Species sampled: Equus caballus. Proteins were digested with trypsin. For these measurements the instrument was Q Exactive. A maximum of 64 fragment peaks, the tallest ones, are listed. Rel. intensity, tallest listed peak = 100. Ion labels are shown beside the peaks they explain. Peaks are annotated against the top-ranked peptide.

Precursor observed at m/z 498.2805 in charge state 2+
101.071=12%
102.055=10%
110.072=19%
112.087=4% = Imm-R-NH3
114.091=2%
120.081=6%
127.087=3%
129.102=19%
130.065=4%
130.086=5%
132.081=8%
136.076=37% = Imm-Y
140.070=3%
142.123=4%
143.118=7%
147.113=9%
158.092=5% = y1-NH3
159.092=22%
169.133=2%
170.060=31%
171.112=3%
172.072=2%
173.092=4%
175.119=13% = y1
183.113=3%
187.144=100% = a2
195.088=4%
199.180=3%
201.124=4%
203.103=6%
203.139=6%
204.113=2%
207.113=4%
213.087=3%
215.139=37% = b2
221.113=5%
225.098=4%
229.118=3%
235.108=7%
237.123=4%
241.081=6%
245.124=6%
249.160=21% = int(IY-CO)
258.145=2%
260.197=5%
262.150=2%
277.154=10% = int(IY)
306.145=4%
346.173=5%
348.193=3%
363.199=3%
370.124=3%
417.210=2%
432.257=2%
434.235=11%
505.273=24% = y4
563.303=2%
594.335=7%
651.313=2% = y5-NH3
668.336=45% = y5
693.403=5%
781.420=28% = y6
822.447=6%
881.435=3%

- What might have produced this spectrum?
  TLIYSDKR
Conf.: highly likely
Other possibilities: nothing close

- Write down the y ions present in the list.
  y1, y4, y5 and y6.